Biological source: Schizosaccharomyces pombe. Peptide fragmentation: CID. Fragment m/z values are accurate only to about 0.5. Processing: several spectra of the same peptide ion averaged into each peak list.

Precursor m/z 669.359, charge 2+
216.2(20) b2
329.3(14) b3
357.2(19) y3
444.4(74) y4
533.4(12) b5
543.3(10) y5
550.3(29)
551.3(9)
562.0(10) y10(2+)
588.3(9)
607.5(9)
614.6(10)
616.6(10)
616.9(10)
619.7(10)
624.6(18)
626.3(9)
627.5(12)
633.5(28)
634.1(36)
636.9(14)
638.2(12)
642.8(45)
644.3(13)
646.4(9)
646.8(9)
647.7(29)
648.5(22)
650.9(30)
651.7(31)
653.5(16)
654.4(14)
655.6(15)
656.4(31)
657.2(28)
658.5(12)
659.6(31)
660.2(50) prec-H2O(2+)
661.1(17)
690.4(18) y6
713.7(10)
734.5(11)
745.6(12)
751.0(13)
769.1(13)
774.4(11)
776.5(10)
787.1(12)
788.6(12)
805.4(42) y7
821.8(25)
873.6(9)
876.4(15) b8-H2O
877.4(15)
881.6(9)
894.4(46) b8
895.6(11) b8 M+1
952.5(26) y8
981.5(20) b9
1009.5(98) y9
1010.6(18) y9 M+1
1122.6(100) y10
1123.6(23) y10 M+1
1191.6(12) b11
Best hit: SQLGFDFVSPIK, probability 99%
Calculated monoisotopic mass: 1336.7027 Da; Intensity explained: 46%; Species: Schizosaccharomyces pombe